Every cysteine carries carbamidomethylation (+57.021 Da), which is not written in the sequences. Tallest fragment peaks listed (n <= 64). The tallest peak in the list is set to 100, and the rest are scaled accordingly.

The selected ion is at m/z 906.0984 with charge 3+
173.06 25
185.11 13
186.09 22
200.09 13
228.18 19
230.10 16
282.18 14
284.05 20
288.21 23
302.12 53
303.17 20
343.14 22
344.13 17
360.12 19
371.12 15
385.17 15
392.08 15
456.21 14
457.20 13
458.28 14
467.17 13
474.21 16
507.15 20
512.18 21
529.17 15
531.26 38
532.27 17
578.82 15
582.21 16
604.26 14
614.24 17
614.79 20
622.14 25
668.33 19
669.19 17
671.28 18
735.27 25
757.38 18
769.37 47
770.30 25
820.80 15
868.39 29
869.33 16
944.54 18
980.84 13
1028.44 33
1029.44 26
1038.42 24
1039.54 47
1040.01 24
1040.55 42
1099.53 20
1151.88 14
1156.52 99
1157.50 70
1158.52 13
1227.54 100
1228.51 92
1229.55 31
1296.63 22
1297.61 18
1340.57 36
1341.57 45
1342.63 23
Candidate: DGELNLDFEDDIIAGACVTHGGEIR
P(correct): 0.90
Also possible: nothing close
Mods: only the fixed ones | Molecular formula: C114H178N32O43S | Error: +10.6 ppm | Intensity explained: 59% | From protein: NAD(P) transhydrogenase subunit alpha part 1 (Tery_4705, Q10VQ6) | Position in protein: 342-366 | Observed mass: 2715.273 Da
Ions assigned: 288.21 [y2 +IR] | 474.21 [y4 +GE] | 531.26 [y5 +G] | 668.33 [y6 +H] | 769.37 [y7 +T] | 385.17 [y7++] | 868.39 [y8 +V] | 1028.44 [y9 +C] | 1099.53 [y10 +A] | 1156.52 [y11 +G] | 578.82 [y11++] | 1227.54 [y12 +A] | 614.79 [y12++] | 1340.57 [y13 +I] | 671.28 [y13++] | 980.84 [y18++] | 1038.42 [y19++ +D] | 1151.88 [y21++ +NL] | 173.06 [b2 +DG] | 302.12 [b3 +E] | 529.17 [b5 +LN] | 757.38 [b7 +LD] | 456.21 [y4-H2O] | 284.05 [b3-H2O] | 512.18 [b5-NH3] | 532.27 [y5 isotope] | 770.30 [y7 isotope] | 869.33 [y8 isotope] | 1029.44 [y9 isotope] | 1157.50 [y11 isotope] | 1228.51 [y12 isotope]

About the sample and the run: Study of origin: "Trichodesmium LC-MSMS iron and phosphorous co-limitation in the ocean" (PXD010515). The sample was obtained from Trichodesmium erythraeum IMS101. Experimental condition: strain: IMS101. Enzyme: trypsin. Recorded on Orbitrap Fusion. Expect fragment mass errors of up to 0.5 m/z.